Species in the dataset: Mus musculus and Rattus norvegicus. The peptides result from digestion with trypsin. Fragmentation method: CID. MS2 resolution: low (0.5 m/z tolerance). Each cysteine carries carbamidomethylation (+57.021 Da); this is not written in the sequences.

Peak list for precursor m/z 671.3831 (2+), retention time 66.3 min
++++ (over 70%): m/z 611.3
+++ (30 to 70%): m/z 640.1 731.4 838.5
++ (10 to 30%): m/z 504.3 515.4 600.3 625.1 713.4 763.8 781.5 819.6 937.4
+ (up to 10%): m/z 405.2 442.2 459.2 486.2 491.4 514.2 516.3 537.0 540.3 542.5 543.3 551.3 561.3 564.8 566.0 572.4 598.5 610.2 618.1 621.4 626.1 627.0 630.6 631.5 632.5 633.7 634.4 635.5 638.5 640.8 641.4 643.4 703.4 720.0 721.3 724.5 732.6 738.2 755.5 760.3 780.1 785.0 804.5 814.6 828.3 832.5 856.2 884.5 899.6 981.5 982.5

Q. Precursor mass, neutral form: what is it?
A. 1340.752 Da, i.e. (m/z − 1.00728) × 2.

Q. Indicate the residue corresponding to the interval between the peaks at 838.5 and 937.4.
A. Gap 98.9: valine (V), residue mass 99.1.

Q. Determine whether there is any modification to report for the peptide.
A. Negative.

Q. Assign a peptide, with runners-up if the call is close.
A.
* SGLFVGGLPPELR | 99%

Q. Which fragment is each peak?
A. 611.3 (y5); 838.5 (y8); 731.4 (b8); 713.4 (b8-H2O); 781.5 (y7); 937.4 (y9); 504.3 (b5); 600.3 (b7-H2O); 703.4 (a8); 561.3 (b6); 405.2 (b4); 543.3 (b6-H2O); 486.2 (b5-H2O); 724.5 (y6); 514.2 (y4)

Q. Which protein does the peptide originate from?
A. Neurexin-1 (Nrxn1, Q9CS84, Mus musculus), residues 151 to 163; number of other genes with the same peptide: 1.